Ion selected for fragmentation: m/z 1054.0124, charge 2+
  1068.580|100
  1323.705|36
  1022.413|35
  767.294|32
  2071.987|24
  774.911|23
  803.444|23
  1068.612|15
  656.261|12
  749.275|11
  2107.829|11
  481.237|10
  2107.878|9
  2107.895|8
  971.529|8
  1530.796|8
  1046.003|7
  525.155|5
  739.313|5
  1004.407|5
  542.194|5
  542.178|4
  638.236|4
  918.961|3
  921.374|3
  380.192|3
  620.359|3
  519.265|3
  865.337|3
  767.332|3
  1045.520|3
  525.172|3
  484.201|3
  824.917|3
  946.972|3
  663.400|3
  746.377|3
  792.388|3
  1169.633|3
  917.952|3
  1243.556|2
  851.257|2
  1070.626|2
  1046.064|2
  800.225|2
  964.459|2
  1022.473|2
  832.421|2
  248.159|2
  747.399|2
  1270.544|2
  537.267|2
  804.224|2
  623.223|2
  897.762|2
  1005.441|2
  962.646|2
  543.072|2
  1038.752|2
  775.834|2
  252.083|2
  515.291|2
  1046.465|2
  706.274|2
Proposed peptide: TNGGNDPQPGTPPAPSSPFLR [probable, 90%]
Molecular formula: C91H139N27O31 | Precursor mass error: -1.3 ppm | Explained intensity: 61% | Bonds covered: 9 of 20 | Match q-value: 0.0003 | Neutral mass: 2106.010 Da
Interpreted peaks: 1068.580 y10 | 1323.705 y13 | 1022.413 b11-NH3 | 767.294 b8-NH3 | 774.911 y15^2 | 803.444 y7 | 656.261 b7 | 481.237 internal-PQPGT | 971.529 y9 | 1530.796 y15-H2O | 542.178 b6-NH3 | 921.374 b10-NH3 | 380.192 internal-PQPG | 1169.633 y11 | 917.952 y18^2 | 832.421 y16^2 | 537.267 internal-PPAPSS | 515.291 y4-NH3

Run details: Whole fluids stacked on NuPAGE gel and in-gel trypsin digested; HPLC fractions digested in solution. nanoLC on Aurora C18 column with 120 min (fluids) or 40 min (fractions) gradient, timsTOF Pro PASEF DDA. The protease here was trypsin. The spectra were recorded on timsTOF Pro.